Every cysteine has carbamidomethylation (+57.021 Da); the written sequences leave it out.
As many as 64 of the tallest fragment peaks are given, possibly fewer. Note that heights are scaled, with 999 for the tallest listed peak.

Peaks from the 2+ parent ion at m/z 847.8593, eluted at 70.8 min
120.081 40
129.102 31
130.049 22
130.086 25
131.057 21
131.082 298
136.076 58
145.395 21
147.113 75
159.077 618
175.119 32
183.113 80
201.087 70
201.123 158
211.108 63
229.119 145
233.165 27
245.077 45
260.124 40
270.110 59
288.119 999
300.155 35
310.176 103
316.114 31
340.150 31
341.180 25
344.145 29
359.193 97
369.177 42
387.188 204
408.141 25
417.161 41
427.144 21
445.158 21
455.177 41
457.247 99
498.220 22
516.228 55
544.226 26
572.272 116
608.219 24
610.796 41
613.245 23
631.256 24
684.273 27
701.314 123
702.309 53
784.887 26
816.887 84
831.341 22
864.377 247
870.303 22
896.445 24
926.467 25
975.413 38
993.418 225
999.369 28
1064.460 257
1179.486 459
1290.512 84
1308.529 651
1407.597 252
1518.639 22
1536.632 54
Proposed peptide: SAEVEDAEYEDFYK - 0.99
Modifications: none; Precursor error: +2.7 ppm; Matched intensity: 89%; Bonds covered: 12 of 13; Source protein: Histidine kinase/HSP90-like ATPase domain-containing protein (WBGene00106324, A0A8R1UBC7); Organism: Pristionchus pacificus; Measured neutral mass: 1693.704 Da; Stretches of unproven order: S1-A2
Peaks accounted for:
* 120.081 = imm. F
* 129.102 = y1-H2O
* 130.086 = y1-NH3
* 131.082 = a2
* 136.076 = imm. Y
* 147.113 = y1
* 159.077 = b2
* 201.087 = int AE
* 201.123 = int EV-CO
* 211.108 = int EV-H2O
* 229.119 = int EV
* 245.077 = int ED
* 260.124 = a3
* 270.110 = b3-H2O
* 288.119 = b3
* 300.155 = int AEV
* 310.176 = y2
* 316.114 = int EDA
* 344.145 = int VED
* 359.193 = a4
* 369.177 = b4-H2O
* 387.188 = b4
* 408.141 = int YED
* 445.158 = int EDAE
* 457.247 = y3
* 498.220 = b5-H2O
* 516.228 = b5
* 572.272 = y4
* 613.245 = b6-H2O
* 631.256 = b6
* 701.314 = y5
* 831.341 = b8
* 864.377 = y6
* 975.413 = y7-H2O
* 993.418 = y7
* 1064.460 = y8
* 1179.486 = y9
* 1290.512 = y10-H2O
* 1308.529 = y10
* 1407.597 = y11
* 1518.639 = y12-H2O
* 1536.632 = y12

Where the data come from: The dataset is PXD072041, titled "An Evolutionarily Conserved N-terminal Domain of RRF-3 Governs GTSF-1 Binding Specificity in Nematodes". The study's record names Caenorhabditis briggsae and Pristionchus pacificus. Conditions of this sample: material: whole animals (gravid adults); genotype: wild type; treatment: IgG control (rabbit IgG); time: adult; extract: immunoprecipitation. The digesting enzyme was trypsin. Fragmentation: HCD; instrument: Q Exactive Plus.